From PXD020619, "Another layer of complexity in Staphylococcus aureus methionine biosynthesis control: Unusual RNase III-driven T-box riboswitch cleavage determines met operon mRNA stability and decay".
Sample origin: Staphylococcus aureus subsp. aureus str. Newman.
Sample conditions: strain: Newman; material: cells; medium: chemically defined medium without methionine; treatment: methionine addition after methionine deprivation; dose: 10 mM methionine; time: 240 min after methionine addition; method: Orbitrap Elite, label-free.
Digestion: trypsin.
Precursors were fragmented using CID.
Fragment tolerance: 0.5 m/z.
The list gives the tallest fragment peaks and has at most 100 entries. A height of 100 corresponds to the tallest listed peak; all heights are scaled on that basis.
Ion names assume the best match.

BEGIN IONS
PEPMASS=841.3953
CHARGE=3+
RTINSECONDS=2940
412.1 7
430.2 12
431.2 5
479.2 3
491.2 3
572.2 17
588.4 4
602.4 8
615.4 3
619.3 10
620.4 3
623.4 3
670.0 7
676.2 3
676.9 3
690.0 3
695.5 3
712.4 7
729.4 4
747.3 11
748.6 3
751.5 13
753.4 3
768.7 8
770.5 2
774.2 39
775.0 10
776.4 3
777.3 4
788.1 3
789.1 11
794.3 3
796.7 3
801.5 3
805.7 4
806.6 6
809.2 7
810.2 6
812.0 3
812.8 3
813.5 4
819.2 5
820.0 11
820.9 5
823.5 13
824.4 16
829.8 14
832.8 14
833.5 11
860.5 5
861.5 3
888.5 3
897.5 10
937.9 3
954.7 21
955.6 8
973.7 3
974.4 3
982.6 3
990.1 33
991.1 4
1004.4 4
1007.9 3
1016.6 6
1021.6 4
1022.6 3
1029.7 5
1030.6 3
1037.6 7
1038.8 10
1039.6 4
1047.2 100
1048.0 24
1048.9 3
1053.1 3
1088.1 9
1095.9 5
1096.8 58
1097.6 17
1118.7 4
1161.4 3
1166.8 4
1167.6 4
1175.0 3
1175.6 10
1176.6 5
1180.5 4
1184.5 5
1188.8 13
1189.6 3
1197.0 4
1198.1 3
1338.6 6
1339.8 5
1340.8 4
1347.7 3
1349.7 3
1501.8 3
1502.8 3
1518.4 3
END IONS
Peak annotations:
y4: 491.2
y5 +Q: 619.3
y6 +K: 747.3
y7 +I: 860.5
y9 +EE: 1118.7
y10 +G: 1175.6
y10 2+: 588.4
y11 +Y: 1338.6
y11 2+: 670.0
y12 +Y: 1501.8
y12 2+: 751.5
y13 2+ +Y: 832.8
y14 2+ +E: 897.5
y15 2+ +N: 954.7
y16 2+ +A: 990.1
y17 2+ +N: 1047.2
y18 2+ +V: 1096.8
y19 3+ +K: 774.2
b4: 430.2
b6 +NA: 615.4
b10: 1184.5
b11 +Y: 1347.7
b20 2+: 1188.8
b4 13C: 431.2
y5 13C: 620.4
y7 13C: 861.5
y10 13C: 1176.6
y12 13C: 1502.8
Match: SDKVNANEYYYGEEIKQQTDK
Confidence: 0.99
Modified residues: none | Chemical formula: C109H164N28O41 | Calculated monoisotopic mass: 2521.1609 Da | Error: +1.3 ppm | Cleavages seen: 16 of 20 | Order taken from the database: S1-D2, Q18-D20